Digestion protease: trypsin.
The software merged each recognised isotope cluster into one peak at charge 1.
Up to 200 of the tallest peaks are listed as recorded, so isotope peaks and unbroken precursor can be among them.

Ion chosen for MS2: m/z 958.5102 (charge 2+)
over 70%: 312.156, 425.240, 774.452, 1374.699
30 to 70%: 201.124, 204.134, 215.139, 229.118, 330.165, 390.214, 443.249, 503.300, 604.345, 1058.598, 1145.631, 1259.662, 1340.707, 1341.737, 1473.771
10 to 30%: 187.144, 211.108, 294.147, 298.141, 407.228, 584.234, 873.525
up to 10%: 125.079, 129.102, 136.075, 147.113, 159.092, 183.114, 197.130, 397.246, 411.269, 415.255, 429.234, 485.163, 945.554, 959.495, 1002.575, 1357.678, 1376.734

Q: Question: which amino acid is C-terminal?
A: K = lysine.

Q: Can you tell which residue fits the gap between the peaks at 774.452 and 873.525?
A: Subtraction gives 99.073, which matches the residue mass of valine (V) (99.068).

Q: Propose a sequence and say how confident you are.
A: EVTLVDNSGGAVGLTLWGK (confident)

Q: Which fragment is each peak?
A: 129.10: y1-18, 147.11: y1, 159.09: imm(W), 187.14: TL-28 internal, 197.13: TL-18 internal, 201.12: a2, 204.13: y2, 211.11: b2-18, 215.14: TL internal, 229.12: b2, 312.16: b3-18, 330.17: b3, 390.21: y3, 415.26: a4, 425.24: b4-18, 429.23: TLVD internal, 443.25: b4, 503.30: y4, 604.35: y5, 774.45: y7, 873.53: y8, 1058.60: y11, 1145.63: y12, 1259.66: y13, 1357.68: y14-17, 1374.70: y14, 1473.77: y15